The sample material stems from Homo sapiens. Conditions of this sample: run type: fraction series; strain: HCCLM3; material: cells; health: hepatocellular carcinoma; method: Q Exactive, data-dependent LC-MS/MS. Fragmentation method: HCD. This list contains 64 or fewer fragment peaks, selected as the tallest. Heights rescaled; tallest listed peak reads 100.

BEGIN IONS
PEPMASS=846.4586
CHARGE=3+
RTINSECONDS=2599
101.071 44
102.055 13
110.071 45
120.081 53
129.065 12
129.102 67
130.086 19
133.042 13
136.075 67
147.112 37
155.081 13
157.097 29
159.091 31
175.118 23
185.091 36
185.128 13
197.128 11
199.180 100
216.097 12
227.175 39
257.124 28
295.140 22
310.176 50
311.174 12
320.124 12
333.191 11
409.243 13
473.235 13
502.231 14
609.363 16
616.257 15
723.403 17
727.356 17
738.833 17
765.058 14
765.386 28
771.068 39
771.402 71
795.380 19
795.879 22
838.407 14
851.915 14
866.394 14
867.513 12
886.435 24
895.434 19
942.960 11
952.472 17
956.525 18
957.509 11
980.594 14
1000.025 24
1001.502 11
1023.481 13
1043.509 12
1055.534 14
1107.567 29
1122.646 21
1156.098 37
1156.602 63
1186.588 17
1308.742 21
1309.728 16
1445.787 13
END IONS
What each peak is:
* 147.112 = y(1) +K
* 310.176 = y(2) +Y
* 409.243 = y(3) +V
* 609.363 = y(5) +SL
* 1122.646 = y(10)
* 1308.742 = y(12) +SV
* 1445.787 = y(13) +H
* 723.403 = y(13)++
* 956.525 = y(17)++
* 1000.025 = y(18)++ +S
* 1107.567 = y(20)++ +SQ
* 1156.098 = y(21)++ +P
* 771.068 = y(21)+++
* 227.175 = b(2) +IL
* 851.915 = b(16)++
* 129.102 = y(1)-H2O
* 130.086 = y(1)-NH3
* 1055.534 = y(19)-NH3++
* 199.180 = a(2)
* 616.257 = int(PSQSTD)
* 101.071 = imm Q
* 102.055 = imm E
* 110.071 = imm H
* 136.075 = imm Y
* 771.402 = y(21)+++ isotope
* 1156.602 = y(21)++ isotope
Best match: ILPSQSTDLHHSVGTELLSLVYK
Probability: 0.99
Mods: none
Molecular formula: C114H185N29O36
Calculated mass: 2536.3537 Da
Mass error: +0.1 ppm
Intensity explained: 57%
Bond coverage: 12 of 22
Organism: Homo sapiens
Residues the ladder does not order: S4-Q5, T7-H10, S12-V13, G14-E16, S19-L20